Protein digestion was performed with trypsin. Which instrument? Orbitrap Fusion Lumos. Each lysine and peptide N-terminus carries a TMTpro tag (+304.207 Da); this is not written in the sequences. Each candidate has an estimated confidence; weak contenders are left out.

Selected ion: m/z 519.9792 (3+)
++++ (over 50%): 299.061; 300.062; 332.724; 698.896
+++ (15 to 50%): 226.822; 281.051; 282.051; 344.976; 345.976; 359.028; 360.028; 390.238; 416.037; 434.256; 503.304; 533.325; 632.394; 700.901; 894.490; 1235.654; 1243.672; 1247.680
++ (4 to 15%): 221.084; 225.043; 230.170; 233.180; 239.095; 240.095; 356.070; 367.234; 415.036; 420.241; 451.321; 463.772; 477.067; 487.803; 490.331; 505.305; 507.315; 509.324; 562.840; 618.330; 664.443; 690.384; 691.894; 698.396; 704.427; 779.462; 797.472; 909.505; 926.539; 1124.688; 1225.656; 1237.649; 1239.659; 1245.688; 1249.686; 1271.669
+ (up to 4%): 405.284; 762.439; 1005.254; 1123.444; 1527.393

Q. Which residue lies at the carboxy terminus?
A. Arginine (R)

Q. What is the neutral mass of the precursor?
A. With 1.00728 as the proton mass, (m/z − 1.00728) × 3 = 1556.916 Da.

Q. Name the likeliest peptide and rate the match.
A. EVVFN[+0.9840]GKR
How sure: high, 98%

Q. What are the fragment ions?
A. 664.44: y3+, 332.72: y3++, 390.24: y4++, 926.54: y5+, 463.77: y5++, 562.84: y7++, 434.26: b1+, 533.33: b2+, 632.39: b3+, 779.46: b4+, 894.49: b5+, 762.44: y4-NH3+, 909.51: y5-NH3+